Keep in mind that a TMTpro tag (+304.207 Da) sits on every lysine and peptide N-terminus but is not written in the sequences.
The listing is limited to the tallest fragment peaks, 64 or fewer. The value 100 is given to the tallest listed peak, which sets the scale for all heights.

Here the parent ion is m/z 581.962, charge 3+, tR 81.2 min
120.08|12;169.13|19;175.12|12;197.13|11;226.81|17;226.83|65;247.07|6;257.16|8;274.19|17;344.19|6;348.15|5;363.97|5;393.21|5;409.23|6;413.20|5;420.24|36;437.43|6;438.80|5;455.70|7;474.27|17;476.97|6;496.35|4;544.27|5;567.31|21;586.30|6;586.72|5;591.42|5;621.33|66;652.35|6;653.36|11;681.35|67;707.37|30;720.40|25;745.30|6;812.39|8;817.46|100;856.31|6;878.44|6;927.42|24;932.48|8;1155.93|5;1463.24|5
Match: DFNMDPVFAEVR (confidence 99%)
Formula: C72[13C]7H119N17[15N]2O23S; Bond coverage: 10 of 11; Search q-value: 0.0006; Protein match: ABC-type transporter (Bd2207, Q6ML16); Residues: 194-205; Taxon: Bdellovibrio bacteriovorus; Observed mass: 1742.864 Da
What each peak is: immonium F (120.08), int(PV-CO) (169.13), y1 (175.12), int(PV) (197.13), int(MD) (247.07), y2-NH3 (257.16), y2 (274.19), int(PVF) (344.19), int(FAE) (348.15), y7^2 (409.23), b1 (420.24), y4 (474.27), b2 (567.31), y5 (621.33), a3 (653.36), b3 (681.35), y6 (720.40), b4 (812.39), y7 (817.46), b5 (927.42), y8 (932.48)

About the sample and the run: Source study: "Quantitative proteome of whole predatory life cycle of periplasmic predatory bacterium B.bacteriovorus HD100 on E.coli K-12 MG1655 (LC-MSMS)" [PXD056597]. In terms of species, the sample is from Bdellovibrio bacteriovorus HD100. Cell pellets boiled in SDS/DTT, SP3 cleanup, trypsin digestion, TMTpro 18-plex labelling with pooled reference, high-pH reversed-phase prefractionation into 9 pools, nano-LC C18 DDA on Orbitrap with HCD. Sample details: strain: HD100 and K-12 MG1655; material: cell pellet; genotype: wild type; medium: Ca/HEPES buffer. Proteins were subjected to digestion with trypsin. MS used: Orbitrap Fusion Lumos.